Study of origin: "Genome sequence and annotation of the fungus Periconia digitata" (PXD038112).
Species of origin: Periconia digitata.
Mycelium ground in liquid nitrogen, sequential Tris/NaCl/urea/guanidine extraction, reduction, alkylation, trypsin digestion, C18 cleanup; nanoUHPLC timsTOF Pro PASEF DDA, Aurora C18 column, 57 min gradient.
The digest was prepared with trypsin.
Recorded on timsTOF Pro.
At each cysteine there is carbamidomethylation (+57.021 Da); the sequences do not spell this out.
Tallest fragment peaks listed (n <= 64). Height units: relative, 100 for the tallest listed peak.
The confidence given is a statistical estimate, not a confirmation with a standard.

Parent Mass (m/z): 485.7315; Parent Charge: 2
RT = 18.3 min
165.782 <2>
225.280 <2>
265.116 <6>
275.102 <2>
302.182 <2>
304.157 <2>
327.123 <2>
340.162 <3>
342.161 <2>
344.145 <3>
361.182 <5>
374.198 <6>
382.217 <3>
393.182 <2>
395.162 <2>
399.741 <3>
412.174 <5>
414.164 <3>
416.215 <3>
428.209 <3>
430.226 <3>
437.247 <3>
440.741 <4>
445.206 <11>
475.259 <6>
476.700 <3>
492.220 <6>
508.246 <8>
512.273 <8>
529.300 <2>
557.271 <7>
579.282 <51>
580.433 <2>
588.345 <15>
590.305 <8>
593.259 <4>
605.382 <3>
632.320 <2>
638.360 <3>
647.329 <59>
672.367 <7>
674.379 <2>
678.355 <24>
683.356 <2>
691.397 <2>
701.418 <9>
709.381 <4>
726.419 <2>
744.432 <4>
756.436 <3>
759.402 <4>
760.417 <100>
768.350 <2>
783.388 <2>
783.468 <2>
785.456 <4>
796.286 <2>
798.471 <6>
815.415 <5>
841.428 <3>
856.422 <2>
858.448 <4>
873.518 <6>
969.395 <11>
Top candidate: EYVAFGER, 0.99
Formula: C44H63N11O14
Mass error: -7.4 ppm
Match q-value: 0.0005
Observed mass: 969.448 Da
Residues whose order the peaks leave open: E7-R8
Interpreted peaks:
165.782 <2> <?>
225.280 <2> <?>
265.116 <6> <a2>
275.102 <2> <b2-H2O>
302.182 <2> <?>
304.157 <2> <y2>
327.123 <2> <?>
340.162 <3> <?>
342.161 <2> <?>
344.145 <3> <?>
361.182 <5> <y3>
374.198 <6> <?>
382.217 <3> <?>
393.182 <2> <?>
395.162 <2> <?>
399.741 <3> <?>
412.174 <5> <?>
414.164 <3> <?>
416.215 <3> <?>
428.209 <3> <?>
430.226 <3> <?>
437.247 <3> <?>
440.741 <4> <?>
445.206 <11> <b4-H2O>
475.259 <6> <?>
476.700 <3> <?>
492.220 <6> <?>
508.246 <8> <y4>
512.273 <8> <?>
529.300 <2> <?>
557.271 <7> <?>
579.282 <51> <y5>
580.433 <2> <?>
588.345 <15> <?>
590.305 <8> <?>
593.259 <4> <?>
605.382 <3> <?>
632.320 <2> <?>
638.360 <3> <?>
647.329 <59> <?>
672.367 <7> <?>
674.379 <2> <?>
678.355 <24> <y6>
683.356 <2> <?>
691.397 <2> <?>
701.418 <9> <?>
709.381 <4> <?>
726.419 <2> <?>
744.432 <4> <?>
756.436 <3> <?>
759.402 <4> <?>
760.417 <100> <?>
768.350 <2> <?>
783.388 <2> <?>
783.468 <2> <?>
785.456 <4> <?>
796.286 <2> <?>
798.471 <6> <?>
815.415 <5> <?>
841.428 <3> <y7>
856.422 <2> <?>
858.448 <4> <?>
873.518 <6> <?>
969.395 <11> <?>